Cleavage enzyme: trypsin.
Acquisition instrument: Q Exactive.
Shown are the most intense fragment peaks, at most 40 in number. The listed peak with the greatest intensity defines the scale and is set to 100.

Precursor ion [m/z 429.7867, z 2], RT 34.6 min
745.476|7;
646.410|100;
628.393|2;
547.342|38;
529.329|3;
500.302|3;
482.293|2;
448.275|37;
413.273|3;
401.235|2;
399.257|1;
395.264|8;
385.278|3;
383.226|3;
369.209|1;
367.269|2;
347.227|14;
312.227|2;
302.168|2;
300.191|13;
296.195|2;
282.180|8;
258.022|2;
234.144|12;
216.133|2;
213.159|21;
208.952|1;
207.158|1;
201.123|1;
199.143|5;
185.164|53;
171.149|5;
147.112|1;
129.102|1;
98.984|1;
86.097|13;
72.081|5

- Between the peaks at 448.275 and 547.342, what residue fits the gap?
  Spacing 99.067 -> valine (V), residue mass 99.068.

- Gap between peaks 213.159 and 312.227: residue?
  The two peaks differ by 99.068; this matches valine (V), residue mass 99.068.

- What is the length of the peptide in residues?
  Length: 8 residues.

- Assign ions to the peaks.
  {"y1": 147.112, "y2": 234.144, "y3": 347.227, "y4": 448.275, "y5": 547.342, "y6": 646.410, "y7": 745.476, "b2": 213.159, "b3": 312.227, "y1-H2O": 129.102, "y2-H2O": 216.133, "y5-H2O": 529.329, "y6-H2O": 628.393, "a2": 185.164, "internal VV-CO": 171.149, "internal VV": 199.143, "internal VT": 201.123, "internal VVT-H2O": 282.180, "internal VVT": 300.191, "internal TLS": 302.168, "internal VVVT": 399.257, "internal VTLS": 401.235, "internal VVTL": 413.273, "imm. V": 72.081, "imm. L/I": 86.097}

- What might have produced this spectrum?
  LVVVTLSK - 99%